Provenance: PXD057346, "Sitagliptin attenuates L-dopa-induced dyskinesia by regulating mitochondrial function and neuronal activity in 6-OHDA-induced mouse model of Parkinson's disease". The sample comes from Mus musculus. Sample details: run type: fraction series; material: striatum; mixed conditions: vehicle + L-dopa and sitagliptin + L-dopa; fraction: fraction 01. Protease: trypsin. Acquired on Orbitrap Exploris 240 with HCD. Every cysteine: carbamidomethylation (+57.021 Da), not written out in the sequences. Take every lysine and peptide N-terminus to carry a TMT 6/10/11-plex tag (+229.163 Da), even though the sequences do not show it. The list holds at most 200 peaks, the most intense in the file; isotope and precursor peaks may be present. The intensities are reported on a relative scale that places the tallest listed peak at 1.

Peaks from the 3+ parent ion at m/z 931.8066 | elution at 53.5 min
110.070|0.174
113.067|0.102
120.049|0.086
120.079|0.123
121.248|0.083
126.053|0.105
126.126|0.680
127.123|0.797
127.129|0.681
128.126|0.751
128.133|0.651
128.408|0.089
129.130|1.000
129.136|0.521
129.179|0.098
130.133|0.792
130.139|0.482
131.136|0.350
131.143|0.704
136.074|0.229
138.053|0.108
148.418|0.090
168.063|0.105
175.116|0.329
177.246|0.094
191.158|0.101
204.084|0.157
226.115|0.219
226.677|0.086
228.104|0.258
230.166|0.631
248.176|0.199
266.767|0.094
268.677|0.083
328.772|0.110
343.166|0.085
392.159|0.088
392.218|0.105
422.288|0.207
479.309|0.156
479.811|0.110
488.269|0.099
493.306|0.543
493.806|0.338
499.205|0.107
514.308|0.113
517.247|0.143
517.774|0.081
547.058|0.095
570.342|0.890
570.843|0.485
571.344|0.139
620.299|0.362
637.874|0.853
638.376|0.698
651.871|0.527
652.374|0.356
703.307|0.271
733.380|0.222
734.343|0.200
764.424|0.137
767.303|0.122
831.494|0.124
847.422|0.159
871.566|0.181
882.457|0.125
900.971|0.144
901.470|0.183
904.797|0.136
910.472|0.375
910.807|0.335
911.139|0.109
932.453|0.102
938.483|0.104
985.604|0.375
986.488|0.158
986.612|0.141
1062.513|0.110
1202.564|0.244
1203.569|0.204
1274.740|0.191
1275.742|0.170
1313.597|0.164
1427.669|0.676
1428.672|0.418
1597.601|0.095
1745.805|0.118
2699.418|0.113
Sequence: GQVKNPGYPQSEGLLGECM[Oxidation]VR, high
Molecular formula: C114[13C]8H199N31[15N]2O37S2
Calculated monoisotopic mass: 2792.4355 Da
Precursor error: -13.4 ppm
Backbone bonds with an ion: 9 of 20
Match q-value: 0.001
Source protein: Endophilin-A2 (Sh3gl1, Q62419)
Position in protein: 79-99
Taxon: Mus musculus
Neutral mass: 2792.398 Da
Fragment assignments: reporter 129.130, b7^2+ 570.342, reporter 127.123, reporter 130.133, reporter 128.126, reporter 131.143, reporter 127.129, reporter 126.126, y13-CH4SO 1427.669, reporter 128.133, intact tag 230.166, b5^2+ 493.306, b8^2+ 651.871, reporter 129.136, b7^2+ 13C 570.843, reporter 130.139, y13-CH4SO 13C 1428.672, prec-CH4SO^3+ 910.472, b5 985.604, b8^2+ 13C 652.374, reporter 131.136, b5^2+ 13C 493.806, prec-CH4SO^3+ 13C 910.807, y1 175.116, y6-CH4SO 703.307, y11-CH4SO 1202.564, immonium Y 136.074, y11-CH4SO 13C 1203.569, b13^2+ 13C 901.470, b4 871.566, y9-CH4SO 986.488, b13^2+ 900.971, y4-CH4SO 517.247, b5 13C 986.612, b7^2+ 13C2 571.344, b10^2+ 764.424, y6 767.303, b3 514.308, prec-CH4SO^3+ 13C2 911.139, int(PQSEG) 499.205